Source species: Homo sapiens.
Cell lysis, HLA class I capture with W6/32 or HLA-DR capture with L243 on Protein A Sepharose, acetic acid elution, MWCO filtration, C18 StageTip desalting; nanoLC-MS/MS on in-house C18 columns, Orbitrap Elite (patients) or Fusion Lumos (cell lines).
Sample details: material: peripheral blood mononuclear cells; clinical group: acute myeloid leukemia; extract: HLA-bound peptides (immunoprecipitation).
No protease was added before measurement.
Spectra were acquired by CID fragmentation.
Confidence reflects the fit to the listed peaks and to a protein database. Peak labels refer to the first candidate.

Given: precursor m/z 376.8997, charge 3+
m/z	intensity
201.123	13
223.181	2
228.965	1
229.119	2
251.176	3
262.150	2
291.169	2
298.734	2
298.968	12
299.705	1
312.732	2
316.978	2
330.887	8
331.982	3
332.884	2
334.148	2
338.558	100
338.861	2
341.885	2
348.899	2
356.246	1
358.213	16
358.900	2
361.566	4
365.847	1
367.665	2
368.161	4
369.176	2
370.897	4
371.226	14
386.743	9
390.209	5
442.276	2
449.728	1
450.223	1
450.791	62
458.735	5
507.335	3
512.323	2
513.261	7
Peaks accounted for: y2 262.15 | y3 390.21 | y6 2+ 386.74 | y7 2+ 450.79 | y8 2+ 507.34 | y8 3+ 338.56 | b2 229.12 | y7-NH3 2+ 442.28 | a2 201.12 | prec-H2O 3+ 370.90 | prec-NH3 3+ 371.23
Proposed sequence: DIKRIIQSR
Estimated confidence: high, 99%
Mass error: -0.2 ppm
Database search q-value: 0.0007
Taxon: Homo sapiens
Observed mass: 1127.677 Da
Stretches of unproven order: R4-I6, S8-R9